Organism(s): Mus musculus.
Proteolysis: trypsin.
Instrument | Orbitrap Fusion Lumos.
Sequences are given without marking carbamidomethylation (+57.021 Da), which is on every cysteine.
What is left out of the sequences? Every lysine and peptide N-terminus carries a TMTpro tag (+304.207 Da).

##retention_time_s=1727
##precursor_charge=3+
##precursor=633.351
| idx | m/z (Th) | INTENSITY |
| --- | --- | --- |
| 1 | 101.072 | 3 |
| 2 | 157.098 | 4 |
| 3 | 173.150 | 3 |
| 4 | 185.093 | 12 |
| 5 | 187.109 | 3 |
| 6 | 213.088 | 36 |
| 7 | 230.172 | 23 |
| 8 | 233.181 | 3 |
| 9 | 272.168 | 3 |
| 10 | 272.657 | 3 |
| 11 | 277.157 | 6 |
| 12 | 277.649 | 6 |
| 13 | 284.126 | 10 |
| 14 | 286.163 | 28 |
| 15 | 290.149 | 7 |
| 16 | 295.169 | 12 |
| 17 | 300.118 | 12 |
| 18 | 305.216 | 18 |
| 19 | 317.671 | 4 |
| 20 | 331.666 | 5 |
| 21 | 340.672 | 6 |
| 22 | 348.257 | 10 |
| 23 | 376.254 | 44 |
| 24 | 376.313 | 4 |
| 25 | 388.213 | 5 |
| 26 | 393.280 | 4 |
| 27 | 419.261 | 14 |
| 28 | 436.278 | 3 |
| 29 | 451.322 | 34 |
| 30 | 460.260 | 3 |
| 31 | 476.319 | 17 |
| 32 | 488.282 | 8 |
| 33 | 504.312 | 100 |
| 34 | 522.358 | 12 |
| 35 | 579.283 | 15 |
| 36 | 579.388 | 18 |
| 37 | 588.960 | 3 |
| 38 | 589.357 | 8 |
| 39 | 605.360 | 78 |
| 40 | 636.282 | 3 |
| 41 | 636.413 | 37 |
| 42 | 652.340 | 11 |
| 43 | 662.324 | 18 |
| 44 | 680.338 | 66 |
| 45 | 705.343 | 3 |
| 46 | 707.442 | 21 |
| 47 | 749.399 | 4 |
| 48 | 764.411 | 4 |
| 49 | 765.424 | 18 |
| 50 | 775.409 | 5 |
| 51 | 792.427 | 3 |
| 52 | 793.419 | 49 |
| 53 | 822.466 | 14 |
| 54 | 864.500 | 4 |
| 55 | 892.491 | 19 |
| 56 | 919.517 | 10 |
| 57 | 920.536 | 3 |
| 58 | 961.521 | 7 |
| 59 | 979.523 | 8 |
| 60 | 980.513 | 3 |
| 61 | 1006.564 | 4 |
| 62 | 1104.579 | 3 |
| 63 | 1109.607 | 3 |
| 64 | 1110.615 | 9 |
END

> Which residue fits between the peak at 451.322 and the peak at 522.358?
Gap of 71.036 observed, consistent with residue mass 71.037 for alanine (A).

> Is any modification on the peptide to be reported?
Nope.

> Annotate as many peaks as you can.
157.098 [int(SP-CO)], 185.093 [int(SP)], 187.109 [int(VS)], 213.088 [int(PD)], 284.126 [int(PDA)], 300.118 [int(SPD)], 305.216 [cleaved tag], 419.261 [b1+], 451.322 [y1+], 460.260 [y7++], 522.358 [y2+], 579.283 [b2+], 579.388 [y3+], 636.413 [y4+], 652.340 [a3+], 662.324 [b3-H2O+], 680.338 [b3+], 707.442 [y5+], 765.424 [a4+], 775.409 [b4-H2O+], 793.419 [b4+], 822.466 [y6+], 864.500 [a5+], 892.491 [b5+], 919.517 [y7+], 961.521 [b6-H2O+], 979.523 [b6+], 1006.564 [y8+]

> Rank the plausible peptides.
NCTIVSPDAGGAK (confidence 0.99)

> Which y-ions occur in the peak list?
y1, y2, y3, y4, y5, y6, y7 and y8.

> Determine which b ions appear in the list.
b1, b2, b3, b4, b5 and b6.

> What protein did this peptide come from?
Ribose-phosphate pyrophosphokinase 1 (Prps1, Q9D7G0), residues 164 to 176; it is shared, with other genes numbering 2.

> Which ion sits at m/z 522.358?
The signal at m/z 522.358 corresponds to y2+, namely the last 2 residues (AK), charge 1+.